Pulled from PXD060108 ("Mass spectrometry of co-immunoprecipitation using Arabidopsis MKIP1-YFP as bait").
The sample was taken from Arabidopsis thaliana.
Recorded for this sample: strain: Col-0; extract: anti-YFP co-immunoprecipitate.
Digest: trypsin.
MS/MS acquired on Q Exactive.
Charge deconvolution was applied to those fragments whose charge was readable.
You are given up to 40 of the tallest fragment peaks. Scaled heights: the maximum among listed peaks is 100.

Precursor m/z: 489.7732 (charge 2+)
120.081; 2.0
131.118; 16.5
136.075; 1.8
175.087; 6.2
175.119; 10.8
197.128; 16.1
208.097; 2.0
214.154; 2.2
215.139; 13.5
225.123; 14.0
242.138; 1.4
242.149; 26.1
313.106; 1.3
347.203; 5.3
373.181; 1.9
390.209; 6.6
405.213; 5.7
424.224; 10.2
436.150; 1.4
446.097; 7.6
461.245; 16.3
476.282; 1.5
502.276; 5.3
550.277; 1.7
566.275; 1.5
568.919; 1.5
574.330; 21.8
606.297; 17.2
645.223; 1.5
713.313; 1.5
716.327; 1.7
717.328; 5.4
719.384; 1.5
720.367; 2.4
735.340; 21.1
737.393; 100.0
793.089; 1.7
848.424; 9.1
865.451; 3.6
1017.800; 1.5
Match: LQYLASQR
Assignment confidence: very strong, 99%
Modifications: none
Molecular formula: C43H71N13O13
Calculated mass: 977.5294 Da
Mass error: +2.5 ppm
Residues whose order the peaks leave open: S6-Q7
Ion assignments:
* 136.075 = Imm-Y
* 175.119 = y1
* 214.154 = a2
* 225.123 = b2-NH3
* 242.149 = b2
* 373.181 = y3-NH3
* 390.209 = y3
* 405.213 = b3
* 424.224 = y7-H2O²⁺
* 461.245 = y4
* 574.330 = y5
* 719.384 = y6-H2O
* 720.367 = y6-NH3
* 737.393 = y6
* 848.424 = y7-NH3
* 865.451 = y7